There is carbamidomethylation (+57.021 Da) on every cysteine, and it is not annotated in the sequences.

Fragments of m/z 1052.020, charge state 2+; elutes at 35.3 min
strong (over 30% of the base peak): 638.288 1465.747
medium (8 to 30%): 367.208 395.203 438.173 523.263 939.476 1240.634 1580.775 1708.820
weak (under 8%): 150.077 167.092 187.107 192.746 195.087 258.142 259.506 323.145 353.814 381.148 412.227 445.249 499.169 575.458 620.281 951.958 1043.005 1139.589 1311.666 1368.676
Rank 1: SIGHQDPGATSITYMVQAAR 0.99
PTMs: none
Molecular formula: C89H143N27O30S
Calculated monoisotopic mass: 2102.0215 Da
Backbone bonds with an ion: 11 of 19
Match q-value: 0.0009
Taxon: Pseudoramibacter alactolyticus
Measured neutral mass: 2102.025 Da
Order taken from the database: S1-I2, S11-I12, T13-V16, Q17-R20
What each peak is: {"int GH-CO": 167.092, "int GH": 195.087, "b3": 258.142, "int GHQ": 323.145, "a4": 367.208, "int HQD": 381.148, "b4": 395.203, "int GHQD": 438.173, "y4": 445.249, "b5": 523.263, "b6-H2O": 620.281, "b6": 638.288, "y8": 939.476, "y18++": 951.958, "parent-H2O++": 1043.005, "y10": 1139.589, "y11": 1240.634, "y12": 1311.666, "y13": 1368.676, "y14": 1465.747, "y15": 1580.775, "y16": 1708.820}

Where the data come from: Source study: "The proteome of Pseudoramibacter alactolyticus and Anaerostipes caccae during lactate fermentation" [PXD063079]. Species in the dataset: Anaerostipes caccae and Pseudoramibacter alactolyticus. Conditions of this sample: material: cells; time: mid-exponential phase. The protease used was trypsin. MS/MS on Q Exactive, fragmentation by HCD.